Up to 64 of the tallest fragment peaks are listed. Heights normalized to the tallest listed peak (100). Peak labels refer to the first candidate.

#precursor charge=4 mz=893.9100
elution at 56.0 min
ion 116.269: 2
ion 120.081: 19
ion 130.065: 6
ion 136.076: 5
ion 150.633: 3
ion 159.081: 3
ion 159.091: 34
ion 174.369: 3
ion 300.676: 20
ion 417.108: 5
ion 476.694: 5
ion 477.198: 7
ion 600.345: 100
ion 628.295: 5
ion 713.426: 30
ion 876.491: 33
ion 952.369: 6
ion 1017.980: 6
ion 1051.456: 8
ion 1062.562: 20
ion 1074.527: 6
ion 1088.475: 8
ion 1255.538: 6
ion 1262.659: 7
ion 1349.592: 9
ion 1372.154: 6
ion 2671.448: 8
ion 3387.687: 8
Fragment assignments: {"y5": 600.345, "y5++": 300.676, "y6": 713.426, "y7": 876.491, "y8": 1062.562, "b20++": 1255.538, "imm F": 120.081, "imm Y": 136.076, "imm W": 159.091}
Possible peptides:
#1 [+43.0058]-NREEFEMVFNGEPEHTNVC[+57.0215]FWYIPQSLR with an M+1 precursor (55%)

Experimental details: This sample is of Homo sapiens origin. The digesting enzyme was trypsin. The peptide ions were fragmented by HCD.